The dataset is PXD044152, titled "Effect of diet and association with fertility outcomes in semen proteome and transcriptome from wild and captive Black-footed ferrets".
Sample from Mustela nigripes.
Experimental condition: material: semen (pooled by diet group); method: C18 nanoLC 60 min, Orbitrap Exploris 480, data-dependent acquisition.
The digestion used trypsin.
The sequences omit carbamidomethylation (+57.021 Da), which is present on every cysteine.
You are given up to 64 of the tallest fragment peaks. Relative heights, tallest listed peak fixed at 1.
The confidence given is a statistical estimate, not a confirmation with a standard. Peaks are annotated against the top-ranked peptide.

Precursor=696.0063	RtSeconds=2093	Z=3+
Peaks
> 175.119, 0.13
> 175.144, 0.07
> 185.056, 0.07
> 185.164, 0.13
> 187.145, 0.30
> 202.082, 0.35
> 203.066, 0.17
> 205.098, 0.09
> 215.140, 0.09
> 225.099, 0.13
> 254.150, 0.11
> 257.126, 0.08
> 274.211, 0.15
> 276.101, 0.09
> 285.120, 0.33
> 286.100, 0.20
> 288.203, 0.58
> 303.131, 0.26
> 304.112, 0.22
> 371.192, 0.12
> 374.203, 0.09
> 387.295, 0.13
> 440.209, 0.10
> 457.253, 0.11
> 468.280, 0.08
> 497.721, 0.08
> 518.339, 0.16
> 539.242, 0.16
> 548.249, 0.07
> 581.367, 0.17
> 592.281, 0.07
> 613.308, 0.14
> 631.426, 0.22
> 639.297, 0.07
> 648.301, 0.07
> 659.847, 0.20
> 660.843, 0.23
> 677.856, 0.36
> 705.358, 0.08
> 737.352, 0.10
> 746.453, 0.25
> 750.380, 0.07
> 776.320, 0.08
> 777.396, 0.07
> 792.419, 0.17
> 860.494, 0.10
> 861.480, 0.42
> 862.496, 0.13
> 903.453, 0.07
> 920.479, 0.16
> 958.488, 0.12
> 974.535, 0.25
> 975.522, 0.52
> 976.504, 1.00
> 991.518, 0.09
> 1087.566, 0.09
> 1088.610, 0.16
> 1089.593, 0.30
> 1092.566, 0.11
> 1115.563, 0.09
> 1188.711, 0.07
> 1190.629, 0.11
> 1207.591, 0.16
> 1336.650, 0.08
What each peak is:
y1 +R 175.119
y2 +I 288.203
y6 792.419
y7 +Q 920.479
y8 +A 991.518
y9 +T 1092.566
y10 +D 1207.591
y11 +E 1336.650
y12^2 +H 737.352
b2 +HS 225.099
b5 +LFQ 613.308
b6 +H 750.380
b7^2 +E 440.209
b8^2 +D 497.721
b9^2 +T 548.249
y7-17 903.453
b9-18^2 539.242
Matches:
- HSLFQHEDTAQLFEDIR 99%
Modified residues: none
Chemical formula: C92H136N26O30
Precursor error: +2.6 ppm
Matched intensity: 22%